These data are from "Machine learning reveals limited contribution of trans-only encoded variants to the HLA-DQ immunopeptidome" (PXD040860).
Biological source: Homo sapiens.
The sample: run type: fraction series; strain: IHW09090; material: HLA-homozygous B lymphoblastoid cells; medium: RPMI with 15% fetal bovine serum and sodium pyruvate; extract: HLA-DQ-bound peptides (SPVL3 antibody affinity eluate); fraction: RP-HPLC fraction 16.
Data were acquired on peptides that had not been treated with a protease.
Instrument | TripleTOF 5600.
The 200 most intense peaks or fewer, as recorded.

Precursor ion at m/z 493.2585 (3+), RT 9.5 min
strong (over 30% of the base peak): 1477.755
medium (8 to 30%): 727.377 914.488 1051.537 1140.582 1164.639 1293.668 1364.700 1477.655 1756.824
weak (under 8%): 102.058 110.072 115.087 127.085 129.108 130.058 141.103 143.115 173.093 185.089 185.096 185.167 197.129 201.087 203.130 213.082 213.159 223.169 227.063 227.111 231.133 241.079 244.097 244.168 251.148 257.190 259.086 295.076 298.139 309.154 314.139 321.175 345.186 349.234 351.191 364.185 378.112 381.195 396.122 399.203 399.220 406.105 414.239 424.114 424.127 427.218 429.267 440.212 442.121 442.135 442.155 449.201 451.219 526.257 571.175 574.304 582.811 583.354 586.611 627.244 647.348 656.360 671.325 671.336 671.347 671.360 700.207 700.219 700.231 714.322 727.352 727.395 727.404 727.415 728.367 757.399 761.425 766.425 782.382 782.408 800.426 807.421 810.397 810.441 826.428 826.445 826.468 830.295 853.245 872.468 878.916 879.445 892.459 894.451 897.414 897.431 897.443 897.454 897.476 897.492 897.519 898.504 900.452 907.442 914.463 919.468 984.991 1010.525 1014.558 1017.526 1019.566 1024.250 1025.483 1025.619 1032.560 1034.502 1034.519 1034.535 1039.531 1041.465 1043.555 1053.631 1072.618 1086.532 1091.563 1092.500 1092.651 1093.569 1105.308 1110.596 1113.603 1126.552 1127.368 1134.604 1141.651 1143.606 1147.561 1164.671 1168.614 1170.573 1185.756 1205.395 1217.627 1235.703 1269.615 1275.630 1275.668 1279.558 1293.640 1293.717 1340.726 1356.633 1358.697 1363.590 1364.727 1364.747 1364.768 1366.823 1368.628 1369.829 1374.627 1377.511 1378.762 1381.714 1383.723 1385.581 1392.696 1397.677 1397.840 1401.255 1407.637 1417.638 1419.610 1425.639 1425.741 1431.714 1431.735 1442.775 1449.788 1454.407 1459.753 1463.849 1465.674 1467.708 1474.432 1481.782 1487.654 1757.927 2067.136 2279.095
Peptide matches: {"(+42.01)-AAEIHSRPQSSRP": "firm, 99%"}
Mods: acetylation on the N-terminus | Formula: C61H100N22O21 | Precursor mass error: +7.0 ppm | Share of listed intensity explained: 43% | Bond coverage: 7 of 12 | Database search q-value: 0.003 | Source protein: WD repeat and FYVE domain-containing protein 1 (WDFY1, Q8IWB7)
Fragment annotation:
| m/z | ion |
|---|---|
| 1477.76 | prec |
| 1051.54 | y9 |
| 1164.64 | y10 |
| 1364.70 | y12 |
| 914.49 | y8 |
| 1293.67 | y11 |
| 582.81 | y10++ |
| 314.14 | b3 |
| 110.07 | H immonium |
| 671.35 | y6 |
| 185.09 | b2 |
| 647.35 | y11++ |
| 1034.52 | y9-NH3 |
| 1275.67 | y11-H2O |
| 574.30 | y5 |
| 897.45 | y8-NH3 |
| 427.22 | b4 |
| 807.42 | b7 |